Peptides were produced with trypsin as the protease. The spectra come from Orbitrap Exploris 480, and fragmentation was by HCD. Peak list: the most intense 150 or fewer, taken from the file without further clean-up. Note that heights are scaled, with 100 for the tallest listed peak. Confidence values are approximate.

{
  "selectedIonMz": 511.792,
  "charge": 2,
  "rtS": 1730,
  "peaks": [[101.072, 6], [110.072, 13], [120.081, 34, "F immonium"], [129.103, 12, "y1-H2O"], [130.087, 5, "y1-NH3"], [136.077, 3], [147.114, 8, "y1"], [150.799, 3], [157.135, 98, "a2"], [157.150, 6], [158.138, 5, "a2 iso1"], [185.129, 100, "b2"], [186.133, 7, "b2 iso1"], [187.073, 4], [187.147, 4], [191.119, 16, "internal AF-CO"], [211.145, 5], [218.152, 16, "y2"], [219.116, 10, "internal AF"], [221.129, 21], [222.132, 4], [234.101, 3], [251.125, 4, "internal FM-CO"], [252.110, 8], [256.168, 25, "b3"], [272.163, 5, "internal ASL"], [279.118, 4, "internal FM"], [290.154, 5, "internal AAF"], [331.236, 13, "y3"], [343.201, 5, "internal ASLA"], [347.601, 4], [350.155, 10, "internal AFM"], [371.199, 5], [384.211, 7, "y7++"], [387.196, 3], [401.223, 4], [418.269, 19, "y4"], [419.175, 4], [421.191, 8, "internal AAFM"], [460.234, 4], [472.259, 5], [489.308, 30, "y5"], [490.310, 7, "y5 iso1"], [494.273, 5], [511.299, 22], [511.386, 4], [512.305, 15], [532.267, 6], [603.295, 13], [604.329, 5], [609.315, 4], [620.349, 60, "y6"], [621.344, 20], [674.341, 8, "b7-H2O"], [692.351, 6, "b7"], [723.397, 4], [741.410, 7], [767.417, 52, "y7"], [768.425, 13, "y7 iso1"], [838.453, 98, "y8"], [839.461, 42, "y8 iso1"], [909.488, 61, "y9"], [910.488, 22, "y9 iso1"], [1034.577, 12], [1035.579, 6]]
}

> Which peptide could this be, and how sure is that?
1. LAAFMASLAK: secure, 99%

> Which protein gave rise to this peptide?
Uncharacterized protein (C3Y92_18570, A0A4P6HQY1, Solidesulfovibrio carbinolicus), residues 86 to 95.

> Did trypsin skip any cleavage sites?
No missed sites.

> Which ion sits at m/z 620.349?
The annotation at m/z 620.349 is y6, which stands for the last 6 residues (MASLAK), charge 1+.

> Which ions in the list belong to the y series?
y1, y2, y3, y4, y5, y6, y7, y8 and y9.